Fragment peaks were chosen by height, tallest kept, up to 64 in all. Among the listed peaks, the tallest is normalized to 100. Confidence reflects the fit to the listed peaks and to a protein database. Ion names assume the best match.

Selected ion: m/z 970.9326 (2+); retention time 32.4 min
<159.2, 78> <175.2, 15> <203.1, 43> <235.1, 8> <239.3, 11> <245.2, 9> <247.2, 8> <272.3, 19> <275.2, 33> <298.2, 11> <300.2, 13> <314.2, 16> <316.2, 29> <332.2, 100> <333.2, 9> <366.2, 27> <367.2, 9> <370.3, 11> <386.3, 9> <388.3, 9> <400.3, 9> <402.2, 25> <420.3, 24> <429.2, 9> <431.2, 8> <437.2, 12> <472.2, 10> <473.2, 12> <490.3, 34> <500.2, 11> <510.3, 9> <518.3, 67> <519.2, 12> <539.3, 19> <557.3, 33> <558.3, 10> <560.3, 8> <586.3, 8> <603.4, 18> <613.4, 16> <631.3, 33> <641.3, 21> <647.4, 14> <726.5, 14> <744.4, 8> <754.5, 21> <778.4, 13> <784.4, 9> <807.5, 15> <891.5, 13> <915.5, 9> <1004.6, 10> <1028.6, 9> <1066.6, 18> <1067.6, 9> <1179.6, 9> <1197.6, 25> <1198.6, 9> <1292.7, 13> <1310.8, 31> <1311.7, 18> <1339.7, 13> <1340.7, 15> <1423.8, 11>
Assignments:
* 420.3 = y3
* 557.3 = y4
* 807.5 = y6
* 1066.6 = y9
* 1197.6 = y10
* 1310.8 = y11
* 1423.8 = y12
* 203.1 = b2
* 332.2 = b3
* 518.3 = b4
* 631.3 = b5
* 744.4 = b6
* 402.2 = y3-H2O
* 539.3 = y4-H2O
* 1179.6 = y10-H2O
* 1292.7 = y11-H2O
* 314.2 = b3-H2O
* 500.2 = b4-H2O
* 613.4 = b5-H2O
* 726.5 = b6-H2O
* 175.2 = a2
* 603.4 = a5
* 490.3 = y8++ or a4
* 159.2 = imm. W
* 519.2 = b4 isotope
* 558.3 = y4 isotope
* 1067.6 = y9 isotope
* 1198.6 = y10 isotope
* 1311.7 = y11 isotope
Best hit: SDEWILMSGDHIHHTY (high, 99%)
Mods: none; Precursor mass error: -0.8 ppm; Intensity explained: 62%; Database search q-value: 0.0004; Protein match: Larval-specific very high density lipoprotein precursor (726182, A0A7M6UWP8); Organism: Apis mellifera; Cleavage: one end was not made by the enzyme; Order not shown by the fragments: S1-D2, S8-D10, H11-I12, H14-Y16

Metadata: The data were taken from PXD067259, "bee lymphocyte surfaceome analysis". The sample was obtained from Apis mellifera. The sample: material: hemocytes; extract: cell-surface tryptic shaving peptides. Peptides were generated by digestion with trypsin. Recorded with HCD fragmentation (instrument: Orbitrap Exploris 240). MS2 resolution: low (0.5 m/z tolerance).